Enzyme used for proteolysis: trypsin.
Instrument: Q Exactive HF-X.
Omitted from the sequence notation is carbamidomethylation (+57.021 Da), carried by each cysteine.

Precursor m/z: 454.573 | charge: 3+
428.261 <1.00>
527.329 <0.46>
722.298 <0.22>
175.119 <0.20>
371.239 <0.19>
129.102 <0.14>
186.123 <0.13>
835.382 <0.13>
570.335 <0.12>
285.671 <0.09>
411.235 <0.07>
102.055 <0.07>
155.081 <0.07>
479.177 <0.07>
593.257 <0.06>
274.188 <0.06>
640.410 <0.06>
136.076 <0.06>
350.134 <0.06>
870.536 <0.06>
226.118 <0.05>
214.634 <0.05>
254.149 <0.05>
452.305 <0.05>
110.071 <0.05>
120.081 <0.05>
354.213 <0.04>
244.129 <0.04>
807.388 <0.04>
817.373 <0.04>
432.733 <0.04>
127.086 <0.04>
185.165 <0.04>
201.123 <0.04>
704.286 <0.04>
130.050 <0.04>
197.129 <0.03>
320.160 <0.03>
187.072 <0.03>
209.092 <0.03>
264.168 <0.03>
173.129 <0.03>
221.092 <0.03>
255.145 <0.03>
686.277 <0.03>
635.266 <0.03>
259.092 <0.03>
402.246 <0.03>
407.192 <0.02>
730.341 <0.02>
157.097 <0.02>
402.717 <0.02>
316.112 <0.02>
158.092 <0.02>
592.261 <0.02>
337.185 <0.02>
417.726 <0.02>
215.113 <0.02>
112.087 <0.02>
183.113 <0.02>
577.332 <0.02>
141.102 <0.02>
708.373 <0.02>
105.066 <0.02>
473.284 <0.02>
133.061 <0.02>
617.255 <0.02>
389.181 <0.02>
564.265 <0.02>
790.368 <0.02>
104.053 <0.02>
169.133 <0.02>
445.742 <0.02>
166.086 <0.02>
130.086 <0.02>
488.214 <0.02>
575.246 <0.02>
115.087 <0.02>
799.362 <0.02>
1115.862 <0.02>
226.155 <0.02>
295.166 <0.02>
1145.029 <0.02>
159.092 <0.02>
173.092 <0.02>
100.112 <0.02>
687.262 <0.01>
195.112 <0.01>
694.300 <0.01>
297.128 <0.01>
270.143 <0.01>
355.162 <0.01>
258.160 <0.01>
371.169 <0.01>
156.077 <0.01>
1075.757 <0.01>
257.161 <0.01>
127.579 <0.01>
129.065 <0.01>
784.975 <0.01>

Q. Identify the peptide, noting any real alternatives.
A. DKYGEELVGPVR
Confidence: 0.98

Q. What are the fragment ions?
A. 102.06 -> imm E, 112.09 -> imm R-NH3, 127.09 -> internal-GP-CO, 129.10 -> internal-VG-CO, 136.08 -> imm Y, 155.08 -> internal-GP, 157.10 -> internal-VG, 158.09 -> y_1-NH3, 169.13 -> internal-PV-CO, 175.12 -> y_1, 186.12 -> y_3^2, 187.07 -> internal-GE, 197.13 -> internal-PV, 214.63 -> y_4^2, 221.09 -> internal-YG, 226.12 -> b_2-H2O, 244.13 -> b_2, 254.15 -> internal-VGP, 257.16 -> y_2-NH3, 259.09 -> internal-EE, 264.17 -> y_5^2, 274.19 -> y_2, 297.13 -> b_5^2, 316.11 -> internal-GEE, 350.13 -> internal-YGE, 354.21 -> y_3-NH3, 371.24 -> y_3, 389.18 -> b_3-H2O, 407.19 -> b_3, 411.24 -> y_4-NH3, 428.26 -> y_4, 479.18 -> internal-YGEE, 527.33 -> y_5, 575.25 -> b_5-H2O, 593.26 -> b_5, 640.41 -> y_6, 694.30 -> a_6, 704.29 -> b_6-H2O, 722.30 -> b_6, 807.39 -> a_7, 817.37 -> b_7-H2O, 835.38 -> b_7

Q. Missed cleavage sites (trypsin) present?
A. The number of missed sites is 1: after K2.

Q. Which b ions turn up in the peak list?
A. b2, b3, b5, b6 and b7.

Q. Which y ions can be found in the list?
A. y1, y2, y3, y4, y5 and y6.

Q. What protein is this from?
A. Cytochrome c oxidase subunit 2 (ctaC, P9WP69, Mycobacterium tuberculosis), residues 197 to 208.